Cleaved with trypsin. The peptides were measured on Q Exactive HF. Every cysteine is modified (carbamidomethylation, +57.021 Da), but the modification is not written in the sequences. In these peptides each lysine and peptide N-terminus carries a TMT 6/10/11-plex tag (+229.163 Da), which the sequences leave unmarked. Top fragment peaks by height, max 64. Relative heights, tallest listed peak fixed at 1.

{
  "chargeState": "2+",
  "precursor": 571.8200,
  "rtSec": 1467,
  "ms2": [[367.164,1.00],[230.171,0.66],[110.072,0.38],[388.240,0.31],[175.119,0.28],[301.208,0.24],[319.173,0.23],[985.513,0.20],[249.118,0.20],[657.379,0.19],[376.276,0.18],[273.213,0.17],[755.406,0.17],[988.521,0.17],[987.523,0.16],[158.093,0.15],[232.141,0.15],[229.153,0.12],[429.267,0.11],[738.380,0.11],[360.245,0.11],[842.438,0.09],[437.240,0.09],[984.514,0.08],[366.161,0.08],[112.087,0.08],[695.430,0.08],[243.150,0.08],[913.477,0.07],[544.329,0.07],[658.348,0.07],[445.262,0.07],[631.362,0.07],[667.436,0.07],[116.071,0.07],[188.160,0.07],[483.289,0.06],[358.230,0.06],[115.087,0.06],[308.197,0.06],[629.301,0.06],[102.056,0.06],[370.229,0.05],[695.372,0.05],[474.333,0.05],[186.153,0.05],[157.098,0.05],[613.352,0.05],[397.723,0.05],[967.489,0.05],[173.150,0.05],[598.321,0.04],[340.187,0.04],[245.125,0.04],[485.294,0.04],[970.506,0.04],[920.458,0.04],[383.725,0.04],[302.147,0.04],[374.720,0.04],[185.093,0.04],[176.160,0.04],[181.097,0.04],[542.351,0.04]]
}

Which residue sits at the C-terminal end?
Arginine [R].

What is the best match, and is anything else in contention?
ASPPLEGSR (confidence 0.90)

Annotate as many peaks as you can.
y1 +R (175.119), y3 +GS (319.173), y6 +PLE (658.348), y7 +P (755.406), y8 +S (842.438), b1 +A (301.208), b2 +S (388.240), b3 +P (485.294), b5 +PL (695.430), y1-NH3 (158.093), y2-NH3 (245.125), y3-NH3 (302.147), y7-NH3 (738.380), b2-H2O (370.229), a1 (273.213), a2 (360.245), a5 (667.436), int PPL (308.197), int PLE (340.187), int PPLE (437.240), immonium E (102.056), immonium R-NH3 (112.087), tag ion (230.171)

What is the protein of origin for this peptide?
Epoxide hydrolase 1 (Ephx1, Q9D379), residues 72 to 80.